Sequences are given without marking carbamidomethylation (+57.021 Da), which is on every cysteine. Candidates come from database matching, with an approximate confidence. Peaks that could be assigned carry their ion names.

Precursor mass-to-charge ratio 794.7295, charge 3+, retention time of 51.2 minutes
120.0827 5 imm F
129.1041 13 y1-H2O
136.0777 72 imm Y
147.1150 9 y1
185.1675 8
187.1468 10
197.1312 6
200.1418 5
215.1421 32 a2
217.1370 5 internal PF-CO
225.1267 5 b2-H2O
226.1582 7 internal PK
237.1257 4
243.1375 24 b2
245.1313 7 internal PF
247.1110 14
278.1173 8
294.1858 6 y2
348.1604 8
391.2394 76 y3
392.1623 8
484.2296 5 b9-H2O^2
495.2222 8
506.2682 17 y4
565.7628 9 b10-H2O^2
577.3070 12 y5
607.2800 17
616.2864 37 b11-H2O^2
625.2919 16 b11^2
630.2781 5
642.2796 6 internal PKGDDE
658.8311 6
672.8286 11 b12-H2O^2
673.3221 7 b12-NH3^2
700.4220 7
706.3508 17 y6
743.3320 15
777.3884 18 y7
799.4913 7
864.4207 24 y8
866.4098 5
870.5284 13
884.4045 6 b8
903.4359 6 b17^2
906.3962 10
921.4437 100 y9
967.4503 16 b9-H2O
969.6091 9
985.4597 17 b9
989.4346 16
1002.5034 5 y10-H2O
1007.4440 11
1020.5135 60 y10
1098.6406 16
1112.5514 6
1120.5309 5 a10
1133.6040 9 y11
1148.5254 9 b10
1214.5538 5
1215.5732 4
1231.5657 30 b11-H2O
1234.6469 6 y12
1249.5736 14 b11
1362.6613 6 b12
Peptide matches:
- ELPKGDDETYTIVGSAEADPFK (almost certain, 99%)
Organism: Brochothrix thermosphacta
Measured neutral mass: 2381.167 Da
Order not fixed by the main ion series: E1-L2, P3-E8

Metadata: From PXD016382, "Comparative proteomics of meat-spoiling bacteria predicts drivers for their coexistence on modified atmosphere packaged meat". Conditions of this sample: material: bacterial cells; medium: meat simulation medium; time: exponential growth phase. Peptides were produced with trypsin as the protease. Mass spectrometer: Q Exactive HF-X. Fragmentation method: HCD.